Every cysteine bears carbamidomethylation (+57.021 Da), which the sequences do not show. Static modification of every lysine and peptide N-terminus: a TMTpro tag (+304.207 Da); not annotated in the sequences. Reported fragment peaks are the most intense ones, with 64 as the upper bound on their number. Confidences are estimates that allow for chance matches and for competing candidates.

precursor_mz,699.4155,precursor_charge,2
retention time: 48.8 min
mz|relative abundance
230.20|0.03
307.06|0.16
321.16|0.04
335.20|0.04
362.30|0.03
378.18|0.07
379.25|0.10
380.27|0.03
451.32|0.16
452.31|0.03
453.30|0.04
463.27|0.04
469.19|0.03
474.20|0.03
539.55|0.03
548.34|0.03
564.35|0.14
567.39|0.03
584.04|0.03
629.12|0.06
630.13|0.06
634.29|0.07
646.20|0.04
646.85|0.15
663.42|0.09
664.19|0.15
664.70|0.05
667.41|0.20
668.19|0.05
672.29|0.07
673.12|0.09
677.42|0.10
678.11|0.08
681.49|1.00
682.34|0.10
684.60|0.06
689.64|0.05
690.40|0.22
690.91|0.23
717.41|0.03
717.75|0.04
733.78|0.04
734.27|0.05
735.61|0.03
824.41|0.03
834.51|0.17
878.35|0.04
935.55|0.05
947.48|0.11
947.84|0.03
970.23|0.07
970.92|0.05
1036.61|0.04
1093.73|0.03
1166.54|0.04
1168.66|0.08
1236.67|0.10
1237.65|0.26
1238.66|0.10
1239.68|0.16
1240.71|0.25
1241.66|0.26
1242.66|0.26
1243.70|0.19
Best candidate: GTGNAELK (confidence 99%)
Mods: only the fixed ones
Molecular formula: C48[13C]14H106N12[15N]4O19
Calculated monoisotopic mass: 1396.8171 Da
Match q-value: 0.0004
Organism: Streptomyces formicae
Precursor neutral mass: 1396.816 Da
Residues the ladder does not order: G3-N4, A5-E6
Fragment assignments: 451.32 -> y1, 564.35 -> y2, 935.55 -> y6, 1036.61 -> y7, 362.30 -> b1, 463.27 -> b2, 634.29 -> b4, 834.51 -> b6, 947.48 -> b7, 677.42 -> a5, 690.40 -> parent-H2O^2+, 452.31 -> y1 M+1

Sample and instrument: Sample source (organism): Streptomyces formicae. Digestion was done with trypsin. The mass spectrometer used was Orbitrap Eclipse, with CID as the fragmentation method. Fragment tolerance: 0.5 m/z.